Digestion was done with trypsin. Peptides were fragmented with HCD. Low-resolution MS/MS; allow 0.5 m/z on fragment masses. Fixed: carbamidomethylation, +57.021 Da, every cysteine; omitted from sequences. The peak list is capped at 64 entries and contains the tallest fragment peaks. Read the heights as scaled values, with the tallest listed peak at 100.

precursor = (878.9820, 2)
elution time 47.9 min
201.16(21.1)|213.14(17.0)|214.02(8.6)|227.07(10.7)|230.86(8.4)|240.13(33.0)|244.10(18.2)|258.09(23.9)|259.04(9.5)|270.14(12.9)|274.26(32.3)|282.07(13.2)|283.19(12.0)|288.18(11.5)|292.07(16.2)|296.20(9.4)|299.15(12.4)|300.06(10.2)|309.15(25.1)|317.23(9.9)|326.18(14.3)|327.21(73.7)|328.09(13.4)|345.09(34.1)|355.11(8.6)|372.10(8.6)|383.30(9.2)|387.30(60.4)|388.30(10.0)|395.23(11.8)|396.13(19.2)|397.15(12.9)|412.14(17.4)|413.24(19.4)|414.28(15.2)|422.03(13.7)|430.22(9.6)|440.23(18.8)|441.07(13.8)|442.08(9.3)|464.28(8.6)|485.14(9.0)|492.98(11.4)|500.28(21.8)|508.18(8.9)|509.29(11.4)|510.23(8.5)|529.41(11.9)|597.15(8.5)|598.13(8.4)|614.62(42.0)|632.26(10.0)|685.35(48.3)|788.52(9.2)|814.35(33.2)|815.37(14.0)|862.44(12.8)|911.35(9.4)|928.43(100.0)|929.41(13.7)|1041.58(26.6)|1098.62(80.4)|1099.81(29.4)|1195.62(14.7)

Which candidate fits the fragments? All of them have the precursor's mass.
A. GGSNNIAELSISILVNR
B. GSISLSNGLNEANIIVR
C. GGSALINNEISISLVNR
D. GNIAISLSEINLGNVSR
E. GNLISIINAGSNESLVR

GSISLSNGLNEANIIVR, labeled B. b and y ions matched in the spectrum: 5 for A, 12 for B, 2 for C, 0 for D and 4 for E.

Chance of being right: 99%
Ion assignments:
- b(3)-H2O, 240.13
- b(3), 258.09
- y(2), 274.26
- b(4)-H2O, 327.21
- b(4), 345.09
- y(3), 387.30
- y(3) iso1, 388.30
- a(5), 430.22
- b(5)-H2O, 440.23
- y(4), 500.28
- y(6), 685.35
- y(7), 814.35
- y(7) iso1, 815.37
- y(8), 928.43
- y(8) iso1, 929.41
- y(9), 1041.58
- y(10), 1098.62
- y(10) iso1, 1099.81
- y(11)-NH3, 1195.62